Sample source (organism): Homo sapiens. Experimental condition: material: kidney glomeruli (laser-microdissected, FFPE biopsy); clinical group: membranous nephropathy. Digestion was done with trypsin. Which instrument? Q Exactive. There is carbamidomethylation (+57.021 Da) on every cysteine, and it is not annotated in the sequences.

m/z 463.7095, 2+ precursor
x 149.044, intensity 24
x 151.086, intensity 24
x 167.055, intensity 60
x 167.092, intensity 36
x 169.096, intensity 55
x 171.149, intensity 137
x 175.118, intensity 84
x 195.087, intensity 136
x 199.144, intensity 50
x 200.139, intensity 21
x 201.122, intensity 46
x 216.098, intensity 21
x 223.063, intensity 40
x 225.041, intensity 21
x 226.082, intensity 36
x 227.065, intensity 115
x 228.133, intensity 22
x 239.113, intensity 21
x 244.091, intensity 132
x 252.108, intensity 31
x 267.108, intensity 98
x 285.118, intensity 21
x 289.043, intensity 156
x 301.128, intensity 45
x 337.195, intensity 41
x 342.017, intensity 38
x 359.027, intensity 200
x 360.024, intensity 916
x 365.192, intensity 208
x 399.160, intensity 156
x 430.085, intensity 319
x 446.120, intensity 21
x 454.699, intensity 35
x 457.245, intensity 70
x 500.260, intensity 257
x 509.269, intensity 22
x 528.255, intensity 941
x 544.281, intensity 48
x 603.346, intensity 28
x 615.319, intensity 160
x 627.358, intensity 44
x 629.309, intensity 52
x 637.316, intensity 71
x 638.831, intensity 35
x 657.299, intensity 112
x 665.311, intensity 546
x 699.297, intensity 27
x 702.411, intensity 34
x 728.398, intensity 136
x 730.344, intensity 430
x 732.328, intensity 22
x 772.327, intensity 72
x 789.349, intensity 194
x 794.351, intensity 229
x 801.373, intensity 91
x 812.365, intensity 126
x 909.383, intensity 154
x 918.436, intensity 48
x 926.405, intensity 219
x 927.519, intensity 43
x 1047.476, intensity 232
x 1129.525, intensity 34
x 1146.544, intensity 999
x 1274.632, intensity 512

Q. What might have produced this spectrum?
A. HGGLYHEN (confidence 0.99)

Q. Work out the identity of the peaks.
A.
- y_3, 399.160
- y_6, 732.328
- y_7, 789.349
- b_2, 195.087
- b_3, 252.108
- b_4, 365.192
- b_5, 528.255
- b_6, 665.311
- b_7, 794.351
- y_2-18, 244.091
- y_5-18, 657.299
- y_7-17, 772.327
- a_2, 167.092
- a_4, 337.195
- a_5, 500.260
- a_6, 637.316
- precursor-18^2, 454.699
- precursor, 926.405
- int. GGL, 228.133